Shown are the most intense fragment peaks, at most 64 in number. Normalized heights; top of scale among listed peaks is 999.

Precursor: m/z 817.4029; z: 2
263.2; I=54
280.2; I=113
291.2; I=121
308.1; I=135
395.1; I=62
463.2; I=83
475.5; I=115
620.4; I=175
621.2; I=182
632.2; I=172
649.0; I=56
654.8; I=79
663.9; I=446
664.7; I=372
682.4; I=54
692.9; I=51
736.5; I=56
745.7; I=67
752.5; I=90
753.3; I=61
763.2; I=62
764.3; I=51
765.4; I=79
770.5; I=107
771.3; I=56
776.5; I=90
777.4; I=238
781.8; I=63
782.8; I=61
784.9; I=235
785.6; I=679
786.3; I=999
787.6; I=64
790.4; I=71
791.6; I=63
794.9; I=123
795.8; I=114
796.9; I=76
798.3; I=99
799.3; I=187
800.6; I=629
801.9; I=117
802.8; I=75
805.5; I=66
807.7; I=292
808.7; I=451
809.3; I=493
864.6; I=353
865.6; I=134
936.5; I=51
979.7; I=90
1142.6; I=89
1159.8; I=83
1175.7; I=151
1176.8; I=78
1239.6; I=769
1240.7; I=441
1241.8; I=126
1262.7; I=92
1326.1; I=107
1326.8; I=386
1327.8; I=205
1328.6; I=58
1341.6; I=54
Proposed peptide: (cam)-SYSPYDM(ox)LESIKK
Assignment confidence: about even
Measured neutral mass: 1632.791 Da
Fragment matches: 280.2 (a2) | 308.1 (b2) | 395.1 (b3) | 475.5 (y4) | 620.4 (y10++) | 654.8 (y11-H2O++) | 663.9 (y11++) | 745.7 (y12++) | 770.5 (b6) | 771.3 (b6 iso1) | 808.7 (prec-H2O++) | 809.3 (prec-NH3++) | 864.6 (y7) | 865.6 (y7 iso1) | 979.7 (y8) | 1142.6 (y9) | 1239.6 (y10) | 1240.7 (y10 iso1) | 1326.8 (y11) | 1327.8 (y11 iso1) | 1341.6 (b11-H2O)

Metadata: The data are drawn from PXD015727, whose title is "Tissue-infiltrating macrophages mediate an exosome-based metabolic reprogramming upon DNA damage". The sample was taken from Mus musculus. Experimental condition: run type: fraction series; material: bone marrow-derived macrophage conditioned medium; medium: serum-free medium; time: 24 hours culture; extract: SDS-PAGE gel slices, in-gel trypsin digest. Proteins were proteolysed with trypsin. Tandem mass spectra were obtained on LTQ Orbitrap. Expect fragment mass errors of up to 0.5 m/z.